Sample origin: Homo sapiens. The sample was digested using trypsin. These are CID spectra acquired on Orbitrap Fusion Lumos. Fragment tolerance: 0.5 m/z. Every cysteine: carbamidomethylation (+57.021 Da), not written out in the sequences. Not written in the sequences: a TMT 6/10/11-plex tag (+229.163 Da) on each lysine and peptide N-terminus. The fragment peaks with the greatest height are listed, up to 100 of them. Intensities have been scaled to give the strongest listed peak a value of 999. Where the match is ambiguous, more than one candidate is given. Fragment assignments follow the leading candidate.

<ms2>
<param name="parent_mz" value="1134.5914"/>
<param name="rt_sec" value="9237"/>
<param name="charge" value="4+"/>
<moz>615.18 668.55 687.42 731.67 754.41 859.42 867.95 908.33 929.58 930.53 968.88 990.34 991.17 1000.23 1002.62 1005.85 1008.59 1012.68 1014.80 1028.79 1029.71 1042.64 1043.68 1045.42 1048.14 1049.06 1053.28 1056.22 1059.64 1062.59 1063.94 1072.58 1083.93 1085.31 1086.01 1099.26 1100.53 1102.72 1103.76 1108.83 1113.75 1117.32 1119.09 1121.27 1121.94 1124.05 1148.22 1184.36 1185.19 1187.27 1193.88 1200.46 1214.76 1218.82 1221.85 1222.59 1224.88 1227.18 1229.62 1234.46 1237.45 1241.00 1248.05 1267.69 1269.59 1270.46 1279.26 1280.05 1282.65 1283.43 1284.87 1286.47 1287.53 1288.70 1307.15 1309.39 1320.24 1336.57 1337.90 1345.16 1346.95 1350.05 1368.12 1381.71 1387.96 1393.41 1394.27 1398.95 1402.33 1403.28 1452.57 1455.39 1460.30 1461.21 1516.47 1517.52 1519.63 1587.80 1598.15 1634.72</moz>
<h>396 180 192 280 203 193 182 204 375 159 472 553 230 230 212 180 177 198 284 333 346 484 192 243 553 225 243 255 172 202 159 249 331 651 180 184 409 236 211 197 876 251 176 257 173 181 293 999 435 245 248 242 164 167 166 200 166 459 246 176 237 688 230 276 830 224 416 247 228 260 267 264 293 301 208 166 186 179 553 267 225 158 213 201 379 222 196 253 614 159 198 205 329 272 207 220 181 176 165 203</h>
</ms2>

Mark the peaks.
y5 (859.42), y7 (1072.58), y13++ (990.34), y17++ (1184.36), y18++ (1241.00), y19++ (1309.39), y20++ (1337.90), y21++ (1402.33), y23++ (1516.47), y24++ (1598.15), b4 (687.42), b6 (929.58), b7 (1042.64), b15++ (1028.79), b16++ (1085.31), b19++ (1221.85), b20++ (1279.26), b24+++ (1083.93), b6 M+1 (930.53), b7 M+1 (1043.68)

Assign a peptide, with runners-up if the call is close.
1. NVEDIELWLYEVEGHLASDDYGKDLTNVQNLQK	almost certain

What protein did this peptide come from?
Spectrin alpha chain, non-erythrocytic 1 (SPTAN1, Q13813), residues 686 to 718.